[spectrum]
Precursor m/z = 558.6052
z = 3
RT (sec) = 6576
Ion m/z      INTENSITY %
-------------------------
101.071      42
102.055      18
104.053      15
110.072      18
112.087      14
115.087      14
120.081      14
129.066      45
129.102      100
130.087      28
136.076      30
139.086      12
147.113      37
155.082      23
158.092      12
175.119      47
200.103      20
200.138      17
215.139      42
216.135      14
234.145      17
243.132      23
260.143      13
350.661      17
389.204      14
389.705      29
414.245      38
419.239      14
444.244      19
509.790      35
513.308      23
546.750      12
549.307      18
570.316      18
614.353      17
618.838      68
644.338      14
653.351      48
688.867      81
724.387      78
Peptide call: GAAAS[Phospho]PPRELTEPAAR, probability 99%
Modified residues: phosphorylation on S5 | Share of listed intensity explained: 53% | Cleavages seen: 7 of 15 | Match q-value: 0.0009 | Protein match: Protein downstream neighbor of Son (DONSON, Q9NYP3) | Location: 30-45 | Protein's organism: Homo sapiens | Measured neutral mass: 1672.794 Da
Fragment matches: y1 175.119 | y4 414.245 | y6 644.338 | y10++ 570.316 | y11++ 618.838 | b2 129.066 | b3 200.103 | y1-NH3 158.092 | y12-H3PO4++ 653.351 | y13-H3PO4++ 688.867 | y14-H3PO4++ 724.387 | a2 101.071 | int LT 215.139 | int EL 243.132 | immonium E 102.055 | immonium R-NH3 112.087

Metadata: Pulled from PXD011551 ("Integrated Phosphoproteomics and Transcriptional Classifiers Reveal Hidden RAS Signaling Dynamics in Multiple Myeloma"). organism=Homo sapiens. Peptides were generated by digestion with trypsin. Instrument: Q Exactive Plus, HCD.